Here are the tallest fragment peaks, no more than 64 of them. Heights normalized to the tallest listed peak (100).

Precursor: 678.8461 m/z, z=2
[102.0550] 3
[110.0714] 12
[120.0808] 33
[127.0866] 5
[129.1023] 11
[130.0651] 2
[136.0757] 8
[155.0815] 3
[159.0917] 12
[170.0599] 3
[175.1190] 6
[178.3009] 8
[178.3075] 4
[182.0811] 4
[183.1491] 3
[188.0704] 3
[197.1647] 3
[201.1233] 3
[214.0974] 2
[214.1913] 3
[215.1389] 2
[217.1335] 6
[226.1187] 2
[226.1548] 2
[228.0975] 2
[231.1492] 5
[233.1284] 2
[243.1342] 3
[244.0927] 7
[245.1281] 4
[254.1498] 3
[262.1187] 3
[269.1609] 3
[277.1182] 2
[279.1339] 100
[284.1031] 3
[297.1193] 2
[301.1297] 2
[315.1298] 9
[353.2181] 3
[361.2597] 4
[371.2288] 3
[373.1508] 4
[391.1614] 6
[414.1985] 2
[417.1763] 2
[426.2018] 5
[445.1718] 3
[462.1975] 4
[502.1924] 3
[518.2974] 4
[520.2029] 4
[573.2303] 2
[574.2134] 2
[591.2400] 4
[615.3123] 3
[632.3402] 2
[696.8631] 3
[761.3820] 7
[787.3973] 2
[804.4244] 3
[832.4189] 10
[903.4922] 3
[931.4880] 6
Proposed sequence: KIEFNEAVFPY
Reliability: confident
Modified residues: none; Elemental formula: C66H93N13O18; Share of listed intensity explained: 66%; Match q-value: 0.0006
Ion assignments: 102.0550 = imm E, 120.0808 = imm F, 136.0757 = imm Y, 182.0811 = y1, 214.1913 = a2, 215.1389 = int(IE-CO), 217.1335 = int(FP-CO), 243.1342 = int(IE), 244.0927 = int(NE), 245.1281 = int(FP), 262.1187 = int(FN), 277.1182 = int(EF), 279.1339 = y2, 297.1193 = int(NEA-H2O), 315.1298 = int(NEA), 353.2181 = b3-H2O, 371.2288 = b3, 373.1508 = int(EFN-H2O), 391.1614 = int(EFN), 414.1985 = int(NEAV), 426.2018 = y3, 462.1975 = int(FNEA), 518.2974 = b4, 520.2029 = int(EFNE), 615.3123 = b5-NH3, 632.3402 = b5, 761.3820 = b6, 804.4244 = a7, 832.4189 = b7, 903.4922 = a8, 931.4880 = b8

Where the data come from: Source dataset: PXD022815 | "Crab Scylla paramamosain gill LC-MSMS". Sample from Scylla paramamosain. Cleavage enzyme: trypsin. The peptide ions were fragmented by HCD; the mass spectrometer was Orbitrap Fusion Lumos.